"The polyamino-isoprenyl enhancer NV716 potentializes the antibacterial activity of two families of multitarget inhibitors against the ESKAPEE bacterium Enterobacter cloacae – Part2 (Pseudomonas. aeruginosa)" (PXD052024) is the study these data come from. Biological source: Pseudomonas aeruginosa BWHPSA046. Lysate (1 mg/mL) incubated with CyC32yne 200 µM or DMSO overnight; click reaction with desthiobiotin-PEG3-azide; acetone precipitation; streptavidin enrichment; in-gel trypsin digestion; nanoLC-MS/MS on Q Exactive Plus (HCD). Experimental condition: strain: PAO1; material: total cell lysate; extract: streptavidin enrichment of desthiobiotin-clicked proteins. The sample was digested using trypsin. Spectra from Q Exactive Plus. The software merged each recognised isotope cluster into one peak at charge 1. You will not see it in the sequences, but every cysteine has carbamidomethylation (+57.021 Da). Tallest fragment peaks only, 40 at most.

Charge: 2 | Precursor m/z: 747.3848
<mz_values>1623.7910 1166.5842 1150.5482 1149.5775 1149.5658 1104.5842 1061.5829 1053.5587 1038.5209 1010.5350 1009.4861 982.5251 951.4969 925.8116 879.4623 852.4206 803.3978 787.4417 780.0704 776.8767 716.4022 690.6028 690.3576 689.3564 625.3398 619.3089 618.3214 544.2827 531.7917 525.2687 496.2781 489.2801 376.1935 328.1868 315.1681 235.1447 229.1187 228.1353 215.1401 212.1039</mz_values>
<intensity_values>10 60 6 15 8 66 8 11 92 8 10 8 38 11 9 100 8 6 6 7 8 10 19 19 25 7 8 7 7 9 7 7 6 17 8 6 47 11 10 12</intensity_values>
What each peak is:
- y7, 852.4206
- y9, 1038.5209
- y10, 1166.5842
- b2, 229.1187
- y8, 951.4969
- y6, 689.3564
- b3, 328.1868
- internal VQ, 228.1353
- b5-H2O, 525.2687
- y5, 618.3214
- y10-NH3, 1149.5658
- internal VQS, 315.1681
- y4, 489.2801
- y3, 376.1935
Candidate sequences:
- DLVQSVYAELNSR	0.99
Elemental formula: C64H104N18O23; Monoisotopic mass: 1492.7522 Da; Precursor mass error: +1.9 ppm; Share of listed intensity explained: 58%; Bonds covered: 9 of 12; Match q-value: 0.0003; Protein match: Arginine N-succinyltransferase subunit alpha (astA, P80357); Order not shown by the fragments: D1-L2, N11-R13